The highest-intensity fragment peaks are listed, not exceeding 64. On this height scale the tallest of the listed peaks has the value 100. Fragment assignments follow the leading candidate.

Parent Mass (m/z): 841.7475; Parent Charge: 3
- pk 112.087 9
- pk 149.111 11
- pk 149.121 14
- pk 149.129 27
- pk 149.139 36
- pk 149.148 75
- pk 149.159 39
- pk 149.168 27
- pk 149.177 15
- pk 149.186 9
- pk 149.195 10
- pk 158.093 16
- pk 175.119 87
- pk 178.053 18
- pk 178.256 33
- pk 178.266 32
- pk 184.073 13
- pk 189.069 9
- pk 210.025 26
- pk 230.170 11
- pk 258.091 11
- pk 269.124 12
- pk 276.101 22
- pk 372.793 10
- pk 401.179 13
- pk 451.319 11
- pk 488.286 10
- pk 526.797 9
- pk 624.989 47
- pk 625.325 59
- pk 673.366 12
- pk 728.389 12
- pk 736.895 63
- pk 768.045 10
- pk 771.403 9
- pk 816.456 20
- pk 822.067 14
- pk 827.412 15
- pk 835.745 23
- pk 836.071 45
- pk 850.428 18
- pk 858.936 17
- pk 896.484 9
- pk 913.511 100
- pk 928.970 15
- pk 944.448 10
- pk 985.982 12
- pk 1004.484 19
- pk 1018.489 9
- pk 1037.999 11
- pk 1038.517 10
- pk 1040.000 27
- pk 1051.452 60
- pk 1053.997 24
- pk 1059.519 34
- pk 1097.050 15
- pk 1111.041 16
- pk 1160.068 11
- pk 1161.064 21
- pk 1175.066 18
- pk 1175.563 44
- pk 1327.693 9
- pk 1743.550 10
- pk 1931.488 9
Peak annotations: 175.119 = y1 | 488.286 = y4 | 816.456 = y8 | 913.511 = y9 | 736.895 = y14++ | 858.936 = y16++ | 189.069 = b2 | 276.101 = b3 | 1051.452 = b9 | 1018.489 = b19++ | 1053.997 = b20++ | 1175.066 = b22++ | 158.093 = y1-NH3 | 896.484 = y9-NH3 | 526.797 = y10-NH3++ | 1327.693 = y13-NH3 | 728.389 = y14-NH3++ | 850.428 = y16-NH3++ | 985.982 = y18-NH3++ | 1059.519 = y19-NH3++ | 258.091 = b3-H2O | 835.745 = precursor-H2O+++ | 836.071 = precursor-NH3+++ | 401.179 = internal DRE | 112.087 = imm. R-NH3 | 1175.563 = b22++ isotope
Putative peptide: MGSIFDREDQTSSRPGSLAALER (90%)
Modifications: none
Chemical formula: C104H171N33O38S
Calculated mass: 2522.2183 Da
Share of listed intensity explained: 48%
Taxon: Mus musculus
Observed mass: 2522.221 Da

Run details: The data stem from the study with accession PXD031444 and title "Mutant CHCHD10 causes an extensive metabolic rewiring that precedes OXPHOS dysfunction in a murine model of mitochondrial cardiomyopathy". Material from Mus musculus was analysed. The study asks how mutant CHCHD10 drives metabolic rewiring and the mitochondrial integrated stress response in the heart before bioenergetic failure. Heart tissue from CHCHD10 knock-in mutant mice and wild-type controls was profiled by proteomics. Sample details: material: heart. The protein sample was treated with trypsin for digestion. The peptide ions were fragmented by HCD; the mass spectrometer was Orbitrap Fusion Lumos.